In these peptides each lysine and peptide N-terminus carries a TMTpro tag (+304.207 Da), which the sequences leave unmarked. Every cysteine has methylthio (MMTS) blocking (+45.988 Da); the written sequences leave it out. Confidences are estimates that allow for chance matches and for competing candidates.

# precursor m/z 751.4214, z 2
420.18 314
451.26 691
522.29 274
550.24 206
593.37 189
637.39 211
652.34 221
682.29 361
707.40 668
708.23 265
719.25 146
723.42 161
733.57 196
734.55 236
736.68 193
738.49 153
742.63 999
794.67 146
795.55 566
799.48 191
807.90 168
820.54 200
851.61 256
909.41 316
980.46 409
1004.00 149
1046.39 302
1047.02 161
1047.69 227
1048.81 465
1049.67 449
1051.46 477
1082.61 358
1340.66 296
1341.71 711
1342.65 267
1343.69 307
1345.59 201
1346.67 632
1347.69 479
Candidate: DCLINAAK
Certainty: 0.99
Could also be: none
Modifications: only the fixed ones
Molecular formula: C52[13C]14H114N12[15N]4O18S2
Monoisotopic mass: 1500.8290 Da
Mass error: -0.5 ppm
Explained intensity: 42%
Cleavages seen: 6 of 7
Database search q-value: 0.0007
Protein: T-complex protein 1 subunit alpha (TCP1, P17987)
Species: Homo sapiens
Precursor neutral mass: 1500.828 Da
Residues the ladder does not order: C2-L3
Assignments: 420.18 [b(1)], 451.26 [y(1)], 522.29 [y(2)], 593.37 [y(3)], 682.29 [b(3)], 707.40 [y(4)], 708.23 [y(4) 13C], 742.63 [prec-18^2+], 820.54 [y(5)], 909.41 [b(5)], 980.46 [b(6)], 1051.46 [b(7)], 1082.61 [y(7)]

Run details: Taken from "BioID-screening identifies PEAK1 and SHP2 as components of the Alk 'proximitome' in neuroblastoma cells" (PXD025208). Sample from Homo sapiens. Recorded for this sample: strain: neuroblastoma cell line expressing inducible ALK-BirA*; material: cells; extract: streptavidin pull-down of biotinylated proteins. Digestion enzyme: trypsin. Fragmentation: CID; instrument: Orbitrap Fusion Lumos. The fragment scans are low resolution (about ±0.5 m/z).